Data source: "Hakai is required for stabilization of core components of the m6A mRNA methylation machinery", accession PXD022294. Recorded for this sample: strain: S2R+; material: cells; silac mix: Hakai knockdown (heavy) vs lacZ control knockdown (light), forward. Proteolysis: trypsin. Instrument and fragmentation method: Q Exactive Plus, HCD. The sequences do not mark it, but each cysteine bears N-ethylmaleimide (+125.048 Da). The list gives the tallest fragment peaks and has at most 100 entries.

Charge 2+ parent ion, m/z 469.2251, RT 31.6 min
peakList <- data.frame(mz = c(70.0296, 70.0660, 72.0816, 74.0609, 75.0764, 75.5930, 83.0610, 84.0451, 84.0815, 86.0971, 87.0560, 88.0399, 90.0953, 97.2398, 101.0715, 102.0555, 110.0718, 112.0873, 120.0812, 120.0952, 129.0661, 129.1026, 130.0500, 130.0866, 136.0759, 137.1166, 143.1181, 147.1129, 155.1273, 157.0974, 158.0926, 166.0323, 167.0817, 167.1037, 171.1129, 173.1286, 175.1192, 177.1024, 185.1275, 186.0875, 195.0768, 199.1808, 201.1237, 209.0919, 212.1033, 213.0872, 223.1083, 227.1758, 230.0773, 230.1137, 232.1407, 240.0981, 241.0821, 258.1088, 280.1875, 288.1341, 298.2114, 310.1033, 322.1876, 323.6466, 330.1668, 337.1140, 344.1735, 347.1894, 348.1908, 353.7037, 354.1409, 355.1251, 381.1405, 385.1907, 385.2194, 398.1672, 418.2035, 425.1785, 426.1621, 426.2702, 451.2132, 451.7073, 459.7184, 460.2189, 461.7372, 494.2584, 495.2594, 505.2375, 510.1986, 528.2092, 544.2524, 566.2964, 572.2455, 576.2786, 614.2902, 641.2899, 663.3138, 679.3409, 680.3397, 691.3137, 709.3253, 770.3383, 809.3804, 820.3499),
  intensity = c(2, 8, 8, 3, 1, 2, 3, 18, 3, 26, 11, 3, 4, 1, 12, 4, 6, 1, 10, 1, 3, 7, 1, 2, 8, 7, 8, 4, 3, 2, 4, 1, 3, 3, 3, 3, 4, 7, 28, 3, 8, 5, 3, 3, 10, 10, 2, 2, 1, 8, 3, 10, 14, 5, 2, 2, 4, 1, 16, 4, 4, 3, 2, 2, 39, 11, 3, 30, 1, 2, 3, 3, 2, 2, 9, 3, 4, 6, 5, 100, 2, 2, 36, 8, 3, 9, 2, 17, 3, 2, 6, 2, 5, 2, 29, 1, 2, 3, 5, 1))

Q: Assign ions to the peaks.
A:
prec-H2O^2+	460.2189
y(2)	348.1908
y(3)	495.2594
b(3)-NH3	355.1251
y(5)	680.3397
y(1)	185.1275
Imm-E-H2O	84.0451
y(4)	566.2964
b(2)-NH3	241.0821
a(1)	101.0715
Imm-N	87.0560
Imm-F	120.0812
b(2)-H2O	240.0981
b(4)-NH3	426.1621
a(2)	230.1137
Imm-Y	136.0759
y(5)-NH3	663.3138
b(2)	258.1088
y(6)	809.3804
internal NA-CO	158.0926
Imm-E	102.0555
internal NA	186.0875
b(3)-H2O	354.1409
b(5)-H2O	572.2455
b(4)-H2O	425.1785

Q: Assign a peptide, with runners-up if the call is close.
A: QENAFYR(+10) (prob. 0.99)

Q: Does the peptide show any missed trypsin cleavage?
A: None.

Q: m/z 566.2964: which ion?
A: The peak at m/z 566.2964 is y(4): the last 4 residues (AFYR), charge 1+.